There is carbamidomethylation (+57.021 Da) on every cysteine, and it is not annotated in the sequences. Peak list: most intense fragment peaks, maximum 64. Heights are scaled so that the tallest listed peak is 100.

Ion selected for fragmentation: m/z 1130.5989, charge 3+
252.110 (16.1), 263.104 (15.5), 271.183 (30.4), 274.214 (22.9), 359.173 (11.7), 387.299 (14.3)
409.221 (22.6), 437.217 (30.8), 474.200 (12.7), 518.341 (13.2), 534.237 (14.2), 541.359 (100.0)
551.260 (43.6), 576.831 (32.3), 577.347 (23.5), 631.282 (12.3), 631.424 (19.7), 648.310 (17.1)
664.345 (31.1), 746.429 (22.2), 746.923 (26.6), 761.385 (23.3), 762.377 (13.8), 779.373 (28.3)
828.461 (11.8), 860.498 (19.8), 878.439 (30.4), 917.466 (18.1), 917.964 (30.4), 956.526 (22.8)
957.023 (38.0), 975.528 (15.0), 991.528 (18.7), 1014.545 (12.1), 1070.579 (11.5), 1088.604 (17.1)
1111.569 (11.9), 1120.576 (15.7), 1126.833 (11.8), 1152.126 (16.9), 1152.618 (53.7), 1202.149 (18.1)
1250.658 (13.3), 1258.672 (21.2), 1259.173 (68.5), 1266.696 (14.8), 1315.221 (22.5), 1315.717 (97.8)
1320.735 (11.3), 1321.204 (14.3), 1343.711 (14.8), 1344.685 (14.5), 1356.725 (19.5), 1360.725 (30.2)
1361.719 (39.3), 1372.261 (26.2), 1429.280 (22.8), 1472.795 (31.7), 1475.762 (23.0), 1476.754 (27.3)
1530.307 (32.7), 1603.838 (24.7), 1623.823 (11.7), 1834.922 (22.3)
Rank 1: ALFDSNIINVYLDEKYPEIPLQASDPLRR, fairly confident, 90%
Modifications: none | Calculated monoisotopic mass: 3388.7667 Da | Error: +2.4 ppm | Matched intensity: 26% | Protein: Glutathione S-transferase omega 1 (692819, Q2F689) | Position in protein: 77-105 | Neutral mass: 3388.775 Da | Order not fixed by the main ion series: A1-N6, N9-V10, L12-D13, E14-Y16, P17-I19, P20-D25, P26-L27
Fragment annotation: 541.359 is y4+, 271.183 is y4++, 576.831 is y10++, 746.429 is y13++, 956.526 is y16++, 1070.579 is y18++, 1152.126 is y19++, 1258.672 is y21++, 1315.221 is y22++, 648.310 is b6+, 761.385 is b7+, 1250.658 is b11+, 1530.307 is b27++, 631.282 is b6-NH3+, 957.023 is y16++ 13C

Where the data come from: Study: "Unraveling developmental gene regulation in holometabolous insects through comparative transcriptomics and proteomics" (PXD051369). Organism: Bombyx mori. Recorded for this sample: material: whole animal; time: pupa, day 3 post-pupation; stage: pupa. Enzymatic digestion was performed using trypsin. Instrument: Orbitrap Exploris 480, HCD.